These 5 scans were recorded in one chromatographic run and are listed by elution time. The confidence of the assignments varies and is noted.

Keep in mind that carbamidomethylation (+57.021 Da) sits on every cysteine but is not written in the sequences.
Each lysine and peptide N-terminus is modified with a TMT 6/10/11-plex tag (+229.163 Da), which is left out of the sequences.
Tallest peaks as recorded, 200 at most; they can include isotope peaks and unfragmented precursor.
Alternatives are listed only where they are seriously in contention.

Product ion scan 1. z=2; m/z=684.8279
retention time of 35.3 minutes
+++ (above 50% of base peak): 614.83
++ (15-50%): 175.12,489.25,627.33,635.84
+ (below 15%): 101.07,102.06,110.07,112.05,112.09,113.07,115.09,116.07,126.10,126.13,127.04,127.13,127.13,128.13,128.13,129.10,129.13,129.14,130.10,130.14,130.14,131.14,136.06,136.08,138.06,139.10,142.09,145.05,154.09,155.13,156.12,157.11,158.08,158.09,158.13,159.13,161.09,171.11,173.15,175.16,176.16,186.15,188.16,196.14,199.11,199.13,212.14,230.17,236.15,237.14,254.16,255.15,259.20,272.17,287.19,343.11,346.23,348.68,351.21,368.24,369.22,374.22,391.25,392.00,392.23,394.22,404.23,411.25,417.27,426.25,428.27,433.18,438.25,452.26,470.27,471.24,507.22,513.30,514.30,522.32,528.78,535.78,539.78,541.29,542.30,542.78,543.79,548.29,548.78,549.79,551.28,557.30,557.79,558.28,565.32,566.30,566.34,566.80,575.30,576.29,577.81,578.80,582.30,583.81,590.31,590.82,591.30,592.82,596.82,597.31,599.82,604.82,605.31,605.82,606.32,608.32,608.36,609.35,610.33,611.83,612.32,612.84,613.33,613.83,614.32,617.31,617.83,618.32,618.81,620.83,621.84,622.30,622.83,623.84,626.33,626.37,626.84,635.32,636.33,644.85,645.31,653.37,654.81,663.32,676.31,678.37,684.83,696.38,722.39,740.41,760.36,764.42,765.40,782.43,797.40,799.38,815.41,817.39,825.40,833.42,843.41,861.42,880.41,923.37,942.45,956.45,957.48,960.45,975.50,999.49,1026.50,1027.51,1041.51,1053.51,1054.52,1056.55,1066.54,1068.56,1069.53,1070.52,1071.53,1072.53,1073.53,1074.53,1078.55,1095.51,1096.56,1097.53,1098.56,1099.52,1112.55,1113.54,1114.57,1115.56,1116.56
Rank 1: GSDSS[Phospho]PTPRR
Conf.: favoured
Alternative assignments: GSDSSPT[Phospho]PRR, outside chance
The doubt is over which residue is modified.
Protein match: Syntaphilin (Snph, Q80U23); Precursor neutral mass: 1367.641 Da
Peak labels (best match): 112.09 [imm. R-NH3], 126.13 [reporter], 127.13 [reporter], 127.13 [reporter], 128.13 [reporter], 128.13 [reporter], 129.13 [reporter], 129.14 [reporter], 130.14 [reporter], 130.14 [reporter], 131.14 [reporter], 157.11 [y1-H2O], 158.09 [y1-NH3], 175.12 [y1], 230.17 [tag ion], 259.20 [a1], 287.19 [b1], 346.23 [a2], 374.22 [b2], 411.25 [y3-NH3], 428.27 [y3], 452.26 [int PTPR], 471.24 [b3-H2O], 489.25 [b3], 548.29 [a4], 548.78 [b9-H3PO4²⁺], 558.28 [b4-H2O], 576.29 [b4], 608.36 [y5-H2O], 609.35 [y5-NH3], 626.37 [y5], 635.84 [precursor-H3PO4²⁺], 645.31 [b5-H3PO4], 676.31 [precursor-NH3²⁺], 684.83 [precursor²⁺], 782.43 [y7-H3PO4], 843.41 [b7-H3PO4], 880.41 [y7], 923.37 [b7-H2O], 1096.56 [b9-H3PO4]

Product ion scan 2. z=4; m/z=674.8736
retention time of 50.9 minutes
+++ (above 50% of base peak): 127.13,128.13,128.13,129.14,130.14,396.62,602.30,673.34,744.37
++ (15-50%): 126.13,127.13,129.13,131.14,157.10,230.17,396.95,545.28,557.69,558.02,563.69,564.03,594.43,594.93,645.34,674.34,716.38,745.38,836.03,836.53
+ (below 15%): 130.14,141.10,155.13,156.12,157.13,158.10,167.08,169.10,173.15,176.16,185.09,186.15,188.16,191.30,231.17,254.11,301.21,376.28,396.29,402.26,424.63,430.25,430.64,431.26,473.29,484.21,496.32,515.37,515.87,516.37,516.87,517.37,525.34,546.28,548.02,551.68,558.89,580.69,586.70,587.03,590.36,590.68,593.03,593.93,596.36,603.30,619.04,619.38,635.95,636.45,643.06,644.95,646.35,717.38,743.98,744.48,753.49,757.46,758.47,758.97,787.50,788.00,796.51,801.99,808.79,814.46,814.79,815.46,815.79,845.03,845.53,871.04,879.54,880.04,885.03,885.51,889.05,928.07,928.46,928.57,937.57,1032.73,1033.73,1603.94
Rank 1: AEDGAAPSPSSET[Phospho]PKKK
Conf.: probable
Alternative assignments: AEDGAAPSPSS[Phospho]ETPKKK, outside chance
The doubt is over which residue is modified.
Protein match: Myristoylated alanine-rich C-kinase substrate (Marcks, P26645); Precursor neutral mass: 2695.465 Da
Peak labels (best match): 126.13 [reporter], 127.13 [reporter], 127.13 [reporter], 128.13 [reporter], 128.13 [reporter], 129.13 [reporter], 129.14 [reporter], 130.14 [reporter], 130.14 [reporter], 131.14 [reporter], 141.10 [int AP-CO], 157.10 [int PS-CO], 158.10 [int PS-CO M+1], 167.08 [int PS-H2O], 169.10 [int AP], 185.09 [int PS], 230.17 [tag ion], 231.17 [tag ion M+1], 301.21 [b1], 376.28 [y1], 396.62 [y4³⁺], 396.95 [y4³⁺ M+1], 402.26 [a2], 430.25 [b2], 431.26 [b2 M+1], 545.28 [b3], 546.28 [b3 M+1], 594.43 [y4²⁺], 594.93 [y4²⁺ M+1], 602.30 [b4], 603.30 [b4 M+1], 635.95 [y5-H3PO4²⁺], 636.45 [y5-H3PO4²⁺ M+1], 716.38 [a6], 717.38 [a6 M+1], 743.98 [y7-H3PO4²⁺], 744.37 [b6], 745.38 [b6 M+1], 787.50 [y8-H3PO4²⁺], 836.03 [y9-H3PO4²⁺], 836.53 [y9-H3PO4²⁺ M+1], 879.54 [y10-H3PO4²⁺], 880.04 [y10-H3PO4²⁺ M+1], 928.07 [y11-H3PO4²⁺], 928.46 [b8], 928.57 [y11-H3PO4²⁺ M+1]

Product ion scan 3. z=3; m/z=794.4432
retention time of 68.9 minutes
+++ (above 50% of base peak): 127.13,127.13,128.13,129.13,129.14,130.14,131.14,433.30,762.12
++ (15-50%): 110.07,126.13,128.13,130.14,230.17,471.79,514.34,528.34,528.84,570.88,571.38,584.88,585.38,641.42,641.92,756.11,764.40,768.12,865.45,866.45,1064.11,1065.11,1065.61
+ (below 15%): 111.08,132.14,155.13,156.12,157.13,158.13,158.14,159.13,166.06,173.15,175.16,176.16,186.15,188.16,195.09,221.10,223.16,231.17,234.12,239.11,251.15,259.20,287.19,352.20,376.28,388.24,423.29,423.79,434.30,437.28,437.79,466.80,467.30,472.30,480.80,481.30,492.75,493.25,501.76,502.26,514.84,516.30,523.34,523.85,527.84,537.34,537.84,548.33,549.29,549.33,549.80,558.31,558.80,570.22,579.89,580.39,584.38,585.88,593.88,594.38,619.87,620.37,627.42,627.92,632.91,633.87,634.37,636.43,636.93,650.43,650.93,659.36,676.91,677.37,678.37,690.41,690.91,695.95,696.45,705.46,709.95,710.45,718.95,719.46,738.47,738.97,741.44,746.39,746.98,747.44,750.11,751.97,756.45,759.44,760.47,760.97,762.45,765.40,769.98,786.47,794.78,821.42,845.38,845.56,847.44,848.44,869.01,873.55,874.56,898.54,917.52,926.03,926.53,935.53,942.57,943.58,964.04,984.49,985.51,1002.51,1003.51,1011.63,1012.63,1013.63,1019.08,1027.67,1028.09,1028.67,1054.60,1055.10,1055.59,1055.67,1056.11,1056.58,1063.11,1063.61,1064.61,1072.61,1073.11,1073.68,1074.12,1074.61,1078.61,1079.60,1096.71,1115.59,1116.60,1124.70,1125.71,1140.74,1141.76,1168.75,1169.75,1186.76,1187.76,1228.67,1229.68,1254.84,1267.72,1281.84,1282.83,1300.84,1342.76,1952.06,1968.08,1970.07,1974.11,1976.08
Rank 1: GTQKS[Phospho]IIIHTSEDGK
Conf.: secure
Protein match: Cannabinoid receptor 1 (Cnr1, P47746); Precursor neutral mass: 2380.308 Da
Peak labels: 110.07 [imm. H], 111.08 [imm. H M+1], 126.13 [reporter], 127.13 [reporter], 127.13 [reporter], 128.13 [reporter], 128.13 [reporter], 129.13 [reporter], 129.14 [reporter], 130.14 [reporter], 130.14 [reporter], 131.14 [reporter], 132.14 [reporter M+1], 230.17 [tag ion], 231.17 [tag ion M+1], 259.20 [a1], 287.19 [b1], 352.20 [int IHT], 376.28 [y1], 388.24 [b2], 433.30 [y2], 434.30 [y2 M+1], 437.28 [b4²⁺], 437.79 [b4²⁺ M+1], 471.79 [b5-H3PO4²⁺], 472.30 [b5-H3PO4²⁺ M+1], 492.75 [y7-H2O²⁺], 493.25 [y7-H2O²⁺ M+1], 501.76 [y7²⁺], 502.26 [y7²⁺ M+1], 516.30 [b3], 528.34 [b6-H3PO4²⁺], 528.84 [b6-H3PO4²⁺ M+1], 548.33 [y3], 549.29 [y8-H2O²⁺], 549.33 [y3 M+1], 549.80 [y8-H2O²⁺ M+1], 558.31 [y8²⁺], 558.80 [y8²⁺ M+1], 584.88 [b7-H3PO4²⁺], 585.38 [b7-H3PO4²⁺ M+1], 585.88 [b7-H3PO4²⁺ M+2], 633.87 [b7²⁺], 634.37 [b7²⁺ M+1], 641.42 [b8-H3PO4²⁺], 641.92 [b8-H3PO4²⁺ M+1], 659.36 [y4-H2O], 677.37 [y4], 678.37 [y4 M+1], 690.41 [b8²⁺], 690.91 [b8²⁺ M+1], 709.95 [b9-H3PO4²⁺], 746.39 [y5-H2O], 760.47 [b10-H3PO4²⁺], 760.97 [b10-H3PO4²⁺ M+1], 764.40 [y5], 765.40 [y5 M+1], 845.56 [a4], 847.44 [y6-H2O], 848.44 [y6-H2O M+1], 865.45 [y6], 866.45 [y6 M+1], 873.55 [b4], 874.56 [b4 M+1], 926.03 [b13-H3PO4²⁺], 942.57 [b5-H3PO4], 943.58 [b5-H3PO4 M+1], 984.49 [y7-H2O], 1002.51 [y7], 1003.51 [y7 M+1], 1055.67 [b6-H3PO4], 1115.59 [y8], 1116.60 [y8 M+1], 1168.75 [b7-H3PO4], 1169.75 [b7-H3PO4 M+1], 1228.67 [y9], 1281.84 [b8-H3PO4], 1282.83 [b8-H3PO4 M+1], 1976.08 [y13-H2O]

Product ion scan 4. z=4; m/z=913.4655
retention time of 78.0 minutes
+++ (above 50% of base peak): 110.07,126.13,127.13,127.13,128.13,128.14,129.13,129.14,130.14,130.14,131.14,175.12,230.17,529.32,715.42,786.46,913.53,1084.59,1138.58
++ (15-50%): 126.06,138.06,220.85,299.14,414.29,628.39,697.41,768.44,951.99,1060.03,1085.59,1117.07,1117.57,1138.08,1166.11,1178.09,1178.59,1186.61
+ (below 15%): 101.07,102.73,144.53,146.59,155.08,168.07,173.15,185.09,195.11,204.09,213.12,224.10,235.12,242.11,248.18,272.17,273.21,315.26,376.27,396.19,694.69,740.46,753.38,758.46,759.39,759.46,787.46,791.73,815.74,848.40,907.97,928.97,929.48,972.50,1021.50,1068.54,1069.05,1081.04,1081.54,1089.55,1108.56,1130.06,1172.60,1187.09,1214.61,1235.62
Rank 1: LADVSAPSGGPPPPHSPYSGPPSRGS[Phospho]PVRQSFR
Conf.: outside chance
Alternative assignments: LADVSAPSGGPPPPHS[Phospho]PYSGPPSRGSPVRQSFR, outside chance; LADVSAPSGGPPPPHSPYSGPPS[Phospho]RGSPVRQSFR, outside chance; LADVSAPSGGPPPPHSPYS[Phospho]GPPSRGSPVRQSFR, outside chance
The doubt is over which residue is modified.
Precursor neutral mass: 3649.833 Da
Peak labels (best match): 101.07 [imm. Q], 110.07 [imm. H], 126.13 [reporter], 127.13 [reporter], 127.13 [reporter], 128.13 [reporter], 128.14 [reporter], 129.13 [reporter], 129.14 [reporter], 130.14 [reporter], 130.14 [reporter], 131.14 [reporter], 155.08 [int GP], 175.12 [y1], 185.09 [int PS], 195.11 [int PP], 224.10 [int PSG-H2O], 230.17 [tag ion], 235.12 [int PH], 242.11 [int PSG], 299.14 [int PSGG], 315.26 [a1], 396.19 [int PSGGP], 414.29 [b2], 529.32 [b3], 628.39 [b4], 697.41 [b5-H2O], 715.42 [b5], 758.46 [a6], 768.44 [b6-H2O], 786.46 [b6], 787.46 [b6 M+1], 928.97 [y17-H3PO4²⁺], 929.48 [y17-H3PO4²⁺ M+1], 972.50 [y18-H3PO4²⁺], 1084.59 [b10], 1085.59 [b10 M+1], 1089.55 [y20-H3PO4²⁺], 1138.08 [y21-H3PO4²⁺], 1138.58 [y21-H3PO4²⁺ M+1], 1186.61 [y22-H3PO4²⁺]

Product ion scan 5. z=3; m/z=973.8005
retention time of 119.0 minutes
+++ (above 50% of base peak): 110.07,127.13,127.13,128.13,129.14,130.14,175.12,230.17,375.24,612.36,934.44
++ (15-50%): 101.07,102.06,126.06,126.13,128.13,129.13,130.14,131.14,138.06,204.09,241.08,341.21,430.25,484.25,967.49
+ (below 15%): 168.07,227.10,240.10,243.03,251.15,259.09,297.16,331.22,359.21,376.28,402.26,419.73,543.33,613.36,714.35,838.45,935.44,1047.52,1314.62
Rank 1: EALS[Phospho]PEEVQSVQEHLGYHSDSLR
Conf.: secure
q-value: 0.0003; Protein match: Anamorsin (Ciapin1, Q8WTY4); Precursor neutral mass: 2918.380 Da
Peak labels: 101.07 [imm. Q], 102.06 [imm. E], 110.07 [imm. H], 126.13 [reporter], 127.13 [reporter], 127.13 [reporter], 128.13 [reporter], 128.13 [reporter], 129.13 [reporter], 129.14 [reporter], 130.14 [reporter], 130.14 [reporter], 131.14 [reporter], 175.12 [y1], 227.10 [int PE], 230.17 [tag ion], 241.08 [int EE-H2O], 251.15 [int HL], 259.09 [int EE], 331.22 [a1], 359.21 [b1], 375.24 [y3], 402.26 [a2], 430.25 [b2], 543.33 [b3], 612.36 [b4-H3PO4], 613.36 [b4-H3PO4 M+1], 714.35 [y6], 838.45 [b6-H3PO4], 934.44 [y8], 935.44 [y8 M+1], 967.49 [b7-H3PO4], 1047.52 [y9]

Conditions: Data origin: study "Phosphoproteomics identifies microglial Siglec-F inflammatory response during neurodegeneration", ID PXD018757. Taxon: Mus musculus. Sample conditions: method: TMT labelled, phosphopeptide enrichment, LC-MS/MS. Protease used: trypsin. Fragmentation method: HCD.